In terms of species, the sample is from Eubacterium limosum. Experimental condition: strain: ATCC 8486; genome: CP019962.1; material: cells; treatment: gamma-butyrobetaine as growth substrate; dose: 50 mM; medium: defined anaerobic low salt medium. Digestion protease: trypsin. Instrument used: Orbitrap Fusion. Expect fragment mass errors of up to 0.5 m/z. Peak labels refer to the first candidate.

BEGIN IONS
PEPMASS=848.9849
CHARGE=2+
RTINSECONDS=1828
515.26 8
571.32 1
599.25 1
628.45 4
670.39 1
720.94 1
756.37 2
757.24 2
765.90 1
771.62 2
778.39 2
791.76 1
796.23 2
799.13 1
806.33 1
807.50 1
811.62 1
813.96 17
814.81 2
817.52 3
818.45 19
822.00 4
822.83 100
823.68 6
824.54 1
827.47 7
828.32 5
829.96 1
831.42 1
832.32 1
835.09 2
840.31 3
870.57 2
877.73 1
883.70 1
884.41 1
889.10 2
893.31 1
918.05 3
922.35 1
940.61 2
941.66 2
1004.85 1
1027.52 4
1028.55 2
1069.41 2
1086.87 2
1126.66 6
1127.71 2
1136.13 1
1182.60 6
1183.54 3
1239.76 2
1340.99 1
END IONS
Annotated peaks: 515.26 -> y4; 628.45 -> y5; 756.37 -> y6; 827.47 -> y7; 941.66 -> b9; 1027.52 -> y9; 1028.55 -> y9 M+1; 1126.66 -> y10; 1127.71 -> y10 M+1; 1182.60 -> b11; 1183.54 -> b11 M+1
Call: KIDTIVSLAQLPENR 99%
Modified residues: none
Molecular formula: C74H129N21O24
Explained intensity: 18%
Bond coverage: 6 of 14
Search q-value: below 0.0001
Protein: SAM-dependent methyltransferase (B2M23_02640, A0AAC9QRE1)
Residues: 27-41
Residues the ladder does not order: K1-I5, S7-L8, P12-R15